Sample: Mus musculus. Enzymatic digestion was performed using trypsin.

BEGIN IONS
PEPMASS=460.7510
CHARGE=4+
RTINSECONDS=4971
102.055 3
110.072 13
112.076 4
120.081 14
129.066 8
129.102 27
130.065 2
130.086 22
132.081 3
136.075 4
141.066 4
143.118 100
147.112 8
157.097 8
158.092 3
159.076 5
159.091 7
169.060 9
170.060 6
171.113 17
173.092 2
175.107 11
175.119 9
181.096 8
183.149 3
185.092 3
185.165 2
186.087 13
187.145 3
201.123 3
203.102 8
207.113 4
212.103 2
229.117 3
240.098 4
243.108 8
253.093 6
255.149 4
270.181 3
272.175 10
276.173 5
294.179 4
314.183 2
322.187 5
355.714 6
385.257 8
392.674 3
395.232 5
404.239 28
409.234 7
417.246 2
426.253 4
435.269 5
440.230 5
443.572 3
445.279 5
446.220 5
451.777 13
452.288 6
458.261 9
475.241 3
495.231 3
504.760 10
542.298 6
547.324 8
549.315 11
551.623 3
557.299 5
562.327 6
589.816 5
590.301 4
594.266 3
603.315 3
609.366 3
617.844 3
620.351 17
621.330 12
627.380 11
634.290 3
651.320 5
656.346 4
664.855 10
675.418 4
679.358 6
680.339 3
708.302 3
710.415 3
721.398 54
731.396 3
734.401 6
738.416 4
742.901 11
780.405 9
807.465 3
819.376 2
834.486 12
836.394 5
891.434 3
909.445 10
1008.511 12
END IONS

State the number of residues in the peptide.
Peptide length = 17 residues.

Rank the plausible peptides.
GLGQGVHDNKITANLFR
Estimated confidence: 99%
Lower-ranked matches: -

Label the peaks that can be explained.
143.118 [a(2)]; 721.398 [y(6)]; 620.351 [y(5)]; 171.113 [b(2)]; 120.081 [immonium F]; 110.072 [immonium H]; 834.486 [y(7)]; 549.315 [y(4)]; 742.901 [y(13)²⁺]; 664.855 [y(11)²⁺]; 175.119 [y(1)]; 243.108 [internal-GQG]; 409.234 [y(7)-NH3²⁺]; 322.187 [y(2)]; 435.269 [y(3)]; 557.299 [y(15)³⁺]; 656.346 [y(11)-NH3²⁺]; 495.231 [internal-HDNK]; 443.572 [y(11)³⁺]; 158.092 [y(1)-NH3]
Likely also present: TTGIVETHFTFK, charge 3, m/z 460.91; its peaks: 147.112 [y(1)]; 203.102 [b(2)]; 294.179 [y(2)]; 395.232 [y(3)]; 542.298 [y(4)]; 679.358 [y(5)]; 780.405 [y(6)]; 909.445 [y(7)]; 1008.511 [y(8)]